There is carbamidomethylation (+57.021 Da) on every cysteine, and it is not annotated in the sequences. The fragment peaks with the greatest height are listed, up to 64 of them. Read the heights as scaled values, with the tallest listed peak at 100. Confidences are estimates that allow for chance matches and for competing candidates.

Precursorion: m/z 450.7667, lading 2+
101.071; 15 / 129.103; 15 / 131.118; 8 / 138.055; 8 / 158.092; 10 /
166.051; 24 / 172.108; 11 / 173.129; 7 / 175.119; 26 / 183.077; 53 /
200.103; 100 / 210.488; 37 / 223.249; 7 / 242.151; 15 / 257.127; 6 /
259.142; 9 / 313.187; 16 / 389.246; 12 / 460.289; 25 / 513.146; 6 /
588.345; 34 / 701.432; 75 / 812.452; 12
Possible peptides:
1. AQLQALTR - almost certain
PTMs: none; Elemental formula: C38H69N13O12; Calculated monoisotopic mass: 899.5189 Da; Precursor error: -0.0 ppm; Cleavages seen: 5 of 7; Protein: Beta-hexosaminidase (nagZ, Q0K8N8); Protein's organism: Cupriavidus necator; Observed mass: 899.519 Da
Peak identities: 200.103 b2, 701.432 y6, 183.077 b2-NH3, 588.345 y5, 175.119 y1, 460.289 y4, 313.187 b3, 242.151 int. QL, 101.071 Imm-Q, 389.246 y3, 812.452 y7-NH3, 172.108 a2, 158.092 y1-NH3, 259.142 y2-NH3

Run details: The sample analysed here came from Cupriavidus necator H16. Experimental condition: strain: Re2058/pCB113 (derived from H16); material: promoter pull-down eluate from crude protein extract; medium: mineral salts medium with canola oil and urea; treatment: promoter DNA pull-down. Protease for the digest: trypsin. Instrument: Q Exactive HF. Fragment m/z values are singly charged equivalents where a charge could be assigned, and as recorded otherwise.